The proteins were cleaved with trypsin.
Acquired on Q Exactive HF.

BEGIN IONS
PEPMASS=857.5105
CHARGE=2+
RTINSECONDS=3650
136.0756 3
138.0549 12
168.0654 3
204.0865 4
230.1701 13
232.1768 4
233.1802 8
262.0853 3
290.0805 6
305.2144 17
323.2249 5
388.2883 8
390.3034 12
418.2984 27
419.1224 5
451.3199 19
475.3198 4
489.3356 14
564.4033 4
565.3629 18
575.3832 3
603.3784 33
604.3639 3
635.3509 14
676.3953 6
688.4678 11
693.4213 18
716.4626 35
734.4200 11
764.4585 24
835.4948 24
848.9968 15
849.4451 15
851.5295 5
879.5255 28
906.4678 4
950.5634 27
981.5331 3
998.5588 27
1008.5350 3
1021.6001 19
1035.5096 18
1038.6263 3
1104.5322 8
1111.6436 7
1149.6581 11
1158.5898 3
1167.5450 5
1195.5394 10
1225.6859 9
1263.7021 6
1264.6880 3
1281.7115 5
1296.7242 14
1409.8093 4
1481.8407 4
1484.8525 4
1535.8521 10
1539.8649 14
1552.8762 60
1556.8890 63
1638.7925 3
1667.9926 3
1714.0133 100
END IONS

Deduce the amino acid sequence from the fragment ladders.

Neutral mass 1713.006 Da (precursor m/z 857.5105, 2+).

From a start of water plus a proton (19.018), the y ions read from the C-terminal end:
y1 451.3199: +432.3021 = K(+304.21)
y2 565.3629: +114.0430 = N
y3 693.4213: +128.0584 = Q
y4 764.4585: +71.0372 = A
y5 835.4948: +71.0363 = A
y6 998.5588: +163.0640 = Y
y7 1111.6436: +113.0848 = L/I
y8 1225.6859: +114.0423 = N
y9 1296.7242: +71.0383 = A
From the final y ion to the full peptide (MH+): 417.29 = L/I with the terminal +304.21

b-ion series, N-terminus onward, starting at 1.007 (a proton):
b1 418.2984: +417.2911 = L/I with the terminal +304.21
b2 489.3356: +71.0372 = A
b3 603.3784: +114.0428 = N
b4 716.4626: +113.0842 = L/I
b5 879.5255: +163.0629 = Y
b6 950.5634: +71.0379 = A
b7 1021.6001: +71.0367 = A
b8 1149.6581: +128.0580 = Q
b9 1263.7021: +114.0440 = N
MH+ - H2O - last b ion: 432.30 = K(+304.21)

We match the spectrum to [TMTpro]-LANIYAAQNK[TMTpro], calculated mass 1713.007 Da. The ladders do not distinguish L from I.

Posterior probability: 0.99
Peak labels: prec 1714.0133, b4 716.4626, b3 603.3784, b5 879.5255, y6 998.5588, b6 950.5634, b1 418.2984, y4 764.4585, y5 835.4948, b7 1021.6001, y1 451.3199, y3 693.4213, y2 565.3629, whole tag 305.2144, prec-NH3++ 848.9968, b2 489.3356, y9 1296.7242, a1 390.3034, b8 1149.6581, a4 688.4678, y8 1225.6859, y7 1111.6436, b9 1263.7021, y3-NH3 676.3953, a5 851.5295, a3 575.3832, imm Y 136.0756, y6-NH3 981.5331